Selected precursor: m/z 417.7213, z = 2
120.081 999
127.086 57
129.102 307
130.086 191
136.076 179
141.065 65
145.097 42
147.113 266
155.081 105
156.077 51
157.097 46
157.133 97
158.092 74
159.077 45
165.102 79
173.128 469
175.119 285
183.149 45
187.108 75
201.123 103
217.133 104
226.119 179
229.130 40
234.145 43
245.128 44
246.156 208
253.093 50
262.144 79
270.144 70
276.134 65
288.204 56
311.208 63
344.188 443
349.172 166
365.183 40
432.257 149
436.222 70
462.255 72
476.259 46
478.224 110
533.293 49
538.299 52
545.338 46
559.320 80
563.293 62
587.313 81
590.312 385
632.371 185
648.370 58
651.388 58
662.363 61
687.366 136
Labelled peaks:
- 147.113: y1
- 349.172: y3
- 462.255: y4
- 533.293: y5
- 590.312: y6
- 687.366: y7
- 344.188: y7++
- 245.128: b2
- 129.102: y1-H2O
- 130.086: y1-NH3
- 217.133: a2
- 127.086: int. PG-CO
- 155.081: int. PG
- 173.128: int. IS-CO
- 201.123: int. IS
- 226.119: int. PGA
- 120.081: imm F
Proposed peptide: FPGAISDK
Assignment confidence: 99%
Elemental formula: C38H59N9O12; Mass error: -0.3 ppm; Share of listed intensity explained: 59%; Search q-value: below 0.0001; Protein match: D-beta-hydroxybutyrate dehydrogenase, mitochondrial (Bdh1, Q80XN0); Protein positions: 332-339; Organism: Mus musculus; Observed mass: 833.428 Da; Order taken from the database: S6-D7

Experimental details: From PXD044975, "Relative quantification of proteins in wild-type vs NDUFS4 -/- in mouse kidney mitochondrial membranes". Sample origin: Mus musculus. Sample details: material: kidney mitochondrial membranes; genotype: Ndufs4 knockout (-/-); health: Leigh syndrome model; time: age 4-5 weeks. The digest was prepared with trypsin. The fragmentation method was HCD, and the measurements were made on Q Exactive HF.